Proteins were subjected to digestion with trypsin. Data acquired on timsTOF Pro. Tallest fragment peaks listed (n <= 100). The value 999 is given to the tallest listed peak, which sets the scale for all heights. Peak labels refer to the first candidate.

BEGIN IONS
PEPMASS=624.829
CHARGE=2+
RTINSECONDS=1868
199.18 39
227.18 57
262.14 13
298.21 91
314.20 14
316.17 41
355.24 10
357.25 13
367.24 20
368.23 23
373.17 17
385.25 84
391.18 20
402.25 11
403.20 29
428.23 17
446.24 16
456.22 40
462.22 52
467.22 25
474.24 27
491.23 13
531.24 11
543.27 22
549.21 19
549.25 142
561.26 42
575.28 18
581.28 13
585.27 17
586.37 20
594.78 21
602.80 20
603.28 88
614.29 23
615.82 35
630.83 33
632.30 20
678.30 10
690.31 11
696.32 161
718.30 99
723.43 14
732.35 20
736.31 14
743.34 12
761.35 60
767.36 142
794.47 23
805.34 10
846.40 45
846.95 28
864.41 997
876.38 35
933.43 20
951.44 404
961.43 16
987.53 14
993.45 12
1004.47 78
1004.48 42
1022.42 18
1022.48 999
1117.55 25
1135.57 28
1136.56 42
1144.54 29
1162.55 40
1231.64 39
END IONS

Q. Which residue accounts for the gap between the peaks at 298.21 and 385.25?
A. Gap: 87.04 | Match: serine (S) | Residue mass: 87.03

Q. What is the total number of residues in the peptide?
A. 12 amino acid residues.

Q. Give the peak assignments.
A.
199.18: a2
227.18: b2
262.14: y2
298.21: b3
316.17: internal PAF
357.25: a4
367.24: b4-H2O
373.17: y3-H2O
385.25: b4
391.18: y3
403.20: internal SPAF
462.22: y4
467.22: y9-H2O^2+
474.24: internal PAFSA
531.24: y5-H2O
549.25: y5
603.28: internal PAFSAE
615.82: p-H2O^2+
678.30: y6-H2O
696.32: y6
767.36: y7
846.40: y8-H2O
864.41: y8
933.43: y9-H2O
951.44: y9
987.53: b10
1004.47: y10-H2O
1022.48: y10
1117.55: y11-H2O
1135.57: y11

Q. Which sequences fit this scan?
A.
* LIASPAFSAEDK: 99%

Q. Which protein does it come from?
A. ATP synthase subunit delta (atpH, B8H5I3), residues 51 to 62.